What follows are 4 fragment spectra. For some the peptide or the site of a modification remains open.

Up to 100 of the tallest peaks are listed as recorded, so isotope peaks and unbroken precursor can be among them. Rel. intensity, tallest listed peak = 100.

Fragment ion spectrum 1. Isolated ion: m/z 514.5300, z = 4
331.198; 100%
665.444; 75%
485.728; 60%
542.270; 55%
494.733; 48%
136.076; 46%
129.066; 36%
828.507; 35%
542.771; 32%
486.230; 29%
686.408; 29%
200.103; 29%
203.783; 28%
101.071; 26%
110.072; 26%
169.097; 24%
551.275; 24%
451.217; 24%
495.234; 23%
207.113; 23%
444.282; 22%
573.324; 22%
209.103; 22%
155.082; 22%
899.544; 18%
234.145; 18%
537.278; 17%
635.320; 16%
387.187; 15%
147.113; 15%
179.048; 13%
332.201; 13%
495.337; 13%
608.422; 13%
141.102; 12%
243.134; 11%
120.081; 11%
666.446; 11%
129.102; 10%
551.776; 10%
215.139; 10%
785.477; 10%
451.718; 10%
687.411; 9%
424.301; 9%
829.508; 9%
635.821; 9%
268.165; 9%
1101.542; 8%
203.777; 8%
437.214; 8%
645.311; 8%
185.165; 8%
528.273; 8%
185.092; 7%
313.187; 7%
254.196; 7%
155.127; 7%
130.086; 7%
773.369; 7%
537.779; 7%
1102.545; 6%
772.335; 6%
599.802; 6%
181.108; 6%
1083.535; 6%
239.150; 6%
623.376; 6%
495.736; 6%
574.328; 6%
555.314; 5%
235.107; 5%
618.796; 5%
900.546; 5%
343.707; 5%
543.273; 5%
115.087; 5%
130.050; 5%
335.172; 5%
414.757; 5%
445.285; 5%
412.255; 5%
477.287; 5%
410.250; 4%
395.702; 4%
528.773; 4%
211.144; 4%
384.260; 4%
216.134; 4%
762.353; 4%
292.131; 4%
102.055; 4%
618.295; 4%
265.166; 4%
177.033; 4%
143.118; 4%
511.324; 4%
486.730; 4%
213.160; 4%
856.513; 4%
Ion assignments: imm. Q at 101.071 | imm. E at 102.055 | imm. H at 110.072 | y1-H2O at 129.102 | y1-NH3 at 130.086 | internal PA-CO at 141.102 | y1 at 147.113 | internal PA at 169.097 | a2 at 181.108 | internal PS at 185.092 | internal VL-CO at 185.165 | b2 at 209.103 | internal IP at 211.144 | internal VL at 213.160 | internal LE-CO at 215.139 | y2-H2O at 216.134 | y2 at 234.145 | internal LE at 243.134 | internal PAV at 268.165 | y3-H2O at 313.187 | y3 at 331.198 | y3+i at 332.201 | y6²⁺ at 343.707 | b7²⁺ at 387.187 | b4 at 437.214 | y4 at 444.282 | y4+i at 445.285 | b8²⁺ at 451.217 | b8²⁺+i at 451.718 | y9²⁺ at 477.287 | b9-H2O²⁺ at 485.728 | b9-H2O²⁺+i at 486.230 | b9-H2O²⁺+2i at 486.730 | b9²⁺ at 494.733 | b9²⁺+i at 495.234 | b9²⁺+2i at 495.736 | b10-H2O²⁺ at 542.270 | b10-H2O²⁺+i at 542.771 | b10-H2O²⁺+2i at 543.273 | b10²⁺ at 551.275 | b10²⁺+i at 551.776 | y5-H2O at 555.314 | y5 at 573.324 | y5+i at 574.328 | b11²⁺ at 599.802 | internal PAVLEI at 623.376 | b12²⁺ at 635.320 | b12²⁺+i at 635.821 | b6 at 645.311 | y6 at 686.408 | y6+i at 687.411 | b7 at 773.369 | y7 at 785.477 | y8 at 856.513 | b10-H2O at 1083.535 | b10 at 1101.542 | b10+i at 1102.545
Peptide call: HALDAHQQSIPAVLEIPSK at M+1 (strong, 90%)
Protein match: V-type proton ATPase subunit F (ATP6V1F, Q16864) | Taxon: Homo sapiens

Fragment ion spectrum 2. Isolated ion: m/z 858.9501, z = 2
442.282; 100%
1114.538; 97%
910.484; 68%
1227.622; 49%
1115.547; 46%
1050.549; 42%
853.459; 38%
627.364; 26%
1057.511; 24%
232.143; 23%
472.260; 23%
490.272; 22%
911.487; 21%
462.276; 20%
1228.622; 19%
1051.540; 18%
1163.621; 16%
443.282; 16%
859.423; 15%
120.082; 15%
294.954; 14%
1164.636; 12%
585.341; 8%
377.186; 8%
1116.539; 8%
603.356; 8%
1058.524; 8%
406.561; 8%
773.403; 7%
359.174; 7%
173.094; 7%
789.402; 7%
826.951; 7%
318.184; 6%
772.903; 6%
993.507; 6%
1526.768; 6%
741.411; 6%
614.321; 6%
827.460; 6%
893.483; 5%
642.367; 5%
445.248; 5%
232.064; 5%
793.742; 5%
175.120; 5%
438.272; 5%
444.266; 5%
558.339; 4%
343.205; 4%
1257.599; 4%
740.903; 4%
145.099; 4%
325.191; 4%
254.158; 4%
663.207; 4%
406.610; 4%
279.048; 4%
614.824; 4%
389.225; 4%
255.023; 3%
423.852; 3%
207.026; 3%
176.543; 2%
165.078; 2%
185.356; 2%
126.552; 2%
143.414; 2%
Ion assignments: imm. F at 120.082 | y1 at 175.120 | y2 at 232.143 | y9-NH3 at 893.483
Peptide call: (carb)-MFPALGFGAKLPPDGR (weak, 45%)

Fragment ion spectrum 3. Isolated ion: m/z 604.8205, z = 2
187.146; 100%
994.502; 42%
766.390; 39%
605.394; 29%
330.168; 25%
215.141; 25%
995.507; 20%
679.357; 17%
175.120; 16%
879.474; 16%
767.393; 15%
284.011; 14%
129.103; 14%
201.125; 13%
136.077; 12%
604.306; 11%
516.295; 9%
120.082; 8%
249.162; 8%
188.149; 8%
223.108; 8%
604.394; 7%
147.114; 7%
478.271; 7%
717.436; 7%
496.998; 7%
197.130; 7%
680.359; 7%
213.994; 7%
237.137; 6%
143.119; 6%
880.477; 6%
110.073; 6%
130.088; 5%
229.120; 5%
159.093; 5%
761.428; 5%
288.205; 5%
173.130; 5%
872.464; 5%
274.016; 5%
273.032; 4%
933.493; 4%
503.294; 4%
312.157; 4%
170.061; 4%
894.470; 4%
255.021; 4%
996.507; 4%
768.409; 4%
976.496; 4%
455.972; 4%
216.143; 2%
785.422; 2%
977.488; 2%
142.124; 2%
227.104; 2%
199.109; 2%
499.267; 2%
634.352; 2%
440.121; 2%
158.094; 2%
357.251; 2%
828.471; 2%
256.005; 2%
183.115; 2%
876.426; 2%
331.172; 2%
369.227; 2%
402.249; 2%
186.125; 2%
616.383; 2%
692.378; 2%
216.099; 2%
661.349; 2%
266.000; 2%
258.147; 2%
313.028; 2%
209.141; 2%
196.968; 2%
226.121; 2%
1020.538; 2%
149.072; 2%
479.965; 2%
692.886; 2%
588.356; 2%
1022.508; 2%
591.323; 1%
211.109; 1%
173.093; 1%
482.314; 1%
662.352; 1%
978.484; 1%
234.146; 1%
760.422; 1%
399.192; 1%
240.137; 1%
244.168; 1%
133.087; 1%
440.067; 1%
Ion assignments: imm. Y at 136.077 | y1-NH3 at 158.094 | internal LS-CO at 173.130 | y1 at 175.120 | internal LS-H2O at 183.115 | a2 at 187.146 | a2+i at 188.149 | b2-H2O at 197.130 | internal LS at 201.125 | b2 at 215.141 | b2+i at 216.143 | internal LD at 229.120 | y2 at 288.205 | b3-H2O at 312.157 | b3 at 330.168 | b3+i at 331.172 | y3 at 402.249 | y4-NH3 at 499.267 | y4 at 516.295 | y5 at 679.357 | y5+i at 680.359 | y6 at 766.390 | y6+i at 767.393 | y7 at 879.474 | y7+i at 880.477 | y8-H2O at 976.496 | y8 at 994.502 | y8+i at 995.507 | y8+2i at 996.507
Peptide call: TLDLSYNNIR (very strong, 99%)
Protein match: Leucine-rich repeat-containing G-protein coupled receptor 4 (LGR4, Q9BXB1) | Taxon: Homo sapiens

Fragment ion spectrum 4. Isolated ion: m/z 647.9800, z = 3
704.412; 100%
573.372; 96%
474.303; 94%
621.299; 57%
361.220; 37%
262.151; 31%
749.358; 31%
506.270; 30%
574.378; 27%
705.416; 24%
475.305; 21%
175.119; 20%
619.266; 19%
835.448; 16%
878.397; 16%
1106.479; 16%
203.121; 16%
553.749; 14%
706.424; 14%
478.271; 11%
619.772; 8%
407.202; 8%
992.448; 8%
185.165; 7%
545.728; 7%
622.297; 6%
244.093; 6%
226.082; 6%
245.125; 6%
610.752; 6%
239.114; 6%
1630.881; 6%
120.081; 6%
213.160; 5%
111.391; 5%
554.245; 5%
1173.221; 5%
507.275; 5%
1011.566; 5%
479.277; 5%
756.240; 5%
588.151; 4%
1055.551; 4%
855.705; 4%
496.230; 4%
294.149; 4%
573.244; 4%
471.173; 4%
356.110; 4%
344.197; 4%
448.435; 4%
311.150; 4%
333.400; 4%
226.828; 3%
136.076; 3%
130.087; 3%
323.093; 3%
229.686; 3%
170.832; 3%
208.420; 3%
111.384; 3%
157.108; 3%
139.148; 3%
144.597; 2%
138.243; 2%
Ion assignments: imm. Y at 136.076 | y1-H2O at 157.108 | y1 at 175.119 | internal VL-CO at 185.165 | internal VL at 213.160 | internal DQ at 244.093 | y2-NH3 at 245.125 | y2 at 262.151 | b5²⁺ at 311.150 | y3-NH3 at 344.197 | y3 at 361.220 | b3 at 407.202 | y4 at 474.303 | y4+i at 475.305 | b4 at 506.270 | b4+i at 507.275 | b9²⁺ at 553.749 | y5 at 573.372 | y5+i at 574.378 | b10-NH3²⁺ at 610.752 | b10²⁺ at 619.266 | b10²⁺+i at 619.772 | b5 at 621.299 | b5+i at 622.297 | y6 at 704.412 | y6+i at 705.416 | y6+2i at 706.424 | b6 at 749.358 | y7 at 835.448 | b7 at 878.397 | b8 at 992.448 | b9 at 1106.479
Peptide call: RYSVDQENNMMVLVSR at M+1 (strong, 90%)
Protein match: StAR-related lipid transfer protein 7, mitochondrial (STARD7, Q9NQZ5) | Taxon: Homo sapiens

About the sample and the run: The sample was obtained from Homo sapiens. The protein sample was treated with trypsin for digestion. Precursors were fragmented using HCD.